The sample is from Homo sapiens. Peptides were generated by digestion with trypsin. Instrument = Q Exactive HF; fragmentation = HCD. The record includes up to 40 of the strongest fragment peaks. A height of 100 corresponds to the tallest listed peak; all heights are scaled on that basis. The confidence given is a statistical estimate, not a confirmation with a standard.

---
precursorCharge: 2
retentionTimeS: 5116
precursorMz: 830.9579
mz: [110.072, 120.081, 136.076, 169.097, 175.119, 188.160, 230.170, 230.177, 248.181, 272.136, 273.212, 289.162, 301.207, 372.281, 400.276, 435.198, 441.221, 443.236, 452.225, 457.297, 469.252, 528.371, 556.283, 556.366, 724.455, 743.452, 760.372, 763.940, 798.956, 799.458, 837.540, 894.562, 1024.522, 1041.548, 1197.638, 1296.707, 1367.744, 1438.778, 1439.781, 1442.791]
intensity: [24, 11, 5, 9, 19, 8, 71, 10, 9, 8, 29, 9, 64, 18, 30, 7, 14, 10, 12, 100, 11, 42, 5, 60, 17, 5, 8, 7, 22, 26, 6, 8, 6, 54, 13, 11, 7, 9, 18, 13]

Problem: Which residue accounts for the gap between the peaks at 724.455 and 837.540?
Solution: The residue matching the gap of 113.085 is leucine or isoleucine (L/I), residue mass 113.084.

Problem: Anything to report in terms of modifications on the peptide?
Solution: Yep: a TMT 6/10/11-plex tag on the N-terminus and oxidation on M12.

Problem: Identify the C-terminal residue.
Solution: The residue is arginine (R).

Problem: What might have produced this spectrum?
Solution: [TMT6plex]-AVGVPALGFSPM[Oxidation]NR
How sure: 99%

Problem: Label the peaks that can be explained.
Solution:
120.081  imm. F
169.097  internal-PA
175.119  y1
230.170  tag ion
272.136  y2-NH3
273.212  a1
289.162  y2
301.207  b1
372.281  a2
400.276  b2
457.297  b3
469.252  y4-CH4SO
528.371  a4
556.283  y5-CH4SO
556.366  b4
724.455  b6
760.372  y7-CH4SO
798.956  precursor-CH4SO++
799.458  precursor-CH4SO++ 13C
837.540  b7
894.562  b8
1041.548  y10-CH4SO
1197.638  y12-CH4SO
1296.707  y13-CH4SO

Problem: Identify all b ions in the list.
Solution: b1, b2, b3, b4, b6, b7 and b8.

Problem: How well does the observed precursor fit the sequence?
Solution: Error +2.6 ppm vs. calculated m/z 830.9558.

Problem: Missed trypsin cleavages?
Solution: Missed sites: 0.

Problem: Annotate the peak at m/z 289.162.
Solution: You are looking at y2 at m/z 289.162, which corresponds to the last 2 residues (NR), charge 1+.